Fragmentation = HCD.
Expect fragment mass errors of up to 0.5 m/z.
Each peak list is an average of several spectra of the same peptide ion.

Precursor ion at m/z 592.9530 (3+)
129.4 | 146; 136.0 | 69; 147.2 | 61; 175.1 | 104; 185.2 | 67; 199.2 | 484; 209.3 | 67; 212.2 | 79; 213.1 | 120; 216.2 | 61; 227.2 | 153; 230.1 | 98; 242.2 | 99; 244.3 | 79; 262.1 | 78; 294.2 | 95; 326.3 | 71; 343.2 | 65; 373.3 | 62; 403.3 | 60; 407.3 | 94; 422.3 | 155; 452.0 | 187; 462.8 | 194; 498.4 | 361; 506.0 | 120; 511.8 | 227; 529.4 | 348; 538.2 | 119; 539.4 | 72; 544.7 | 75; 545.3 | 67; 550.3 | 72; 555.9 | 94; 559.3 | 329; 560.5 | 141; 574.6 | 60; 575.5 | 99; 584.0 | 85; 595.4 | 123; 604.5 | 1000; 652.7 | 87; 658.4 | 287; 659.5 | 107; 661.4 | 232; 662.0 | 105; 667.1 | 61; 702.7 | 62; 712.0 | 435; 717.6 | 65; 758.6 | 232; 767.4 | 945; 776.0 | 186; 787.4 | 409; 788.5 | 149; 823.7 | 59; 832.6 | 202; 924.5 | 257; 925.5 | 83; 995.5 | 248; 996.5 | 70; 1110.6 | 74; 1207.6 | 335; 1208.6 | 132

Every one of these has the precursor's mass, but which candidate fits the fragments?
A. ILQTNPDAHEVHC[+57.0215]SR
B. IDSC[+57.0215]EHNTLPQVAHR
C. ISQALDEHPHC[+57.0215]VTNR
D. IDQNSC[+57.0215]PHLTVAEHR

A
b and y ions with a match: 21 for A, 3 for B, 4 for C and 5 for D.

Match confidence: high
Annotated peaks:
  175.1 y1+ +R
  262.1 y2+ +S
  422.3 y3+ +C[+57.0215]
  559.3 y4+ +H
  658.4 y5+ +V
  787.4 y6+ +E
  924.5 y7+ +H
  462.8 y7++
  995.5 y8+ +A
  498.4 y8++
  1110.6 y9+ +D
  555.9 y9++
  1207.6 y10+ +P
  604.5 y10++
  403.3 y10+++
  661.4 y11++ +N
  712.0 y12++ +T
  776.0 y13++ +Q
  832.6 y14++ +L
  227.2 b2+ +IL
  758.6 b13++
  506.0 b13+++
  244.3 y2-H2O+
  595.4 y10-H2O++
  209.3 b2-H2O+
  199.2 a2+
  659.5 y5+ isotope
  788.5 y6+ isotope
  925.5 y7+ isotope
  996.5 y8+ isotope
  1208.6 y10+ isotope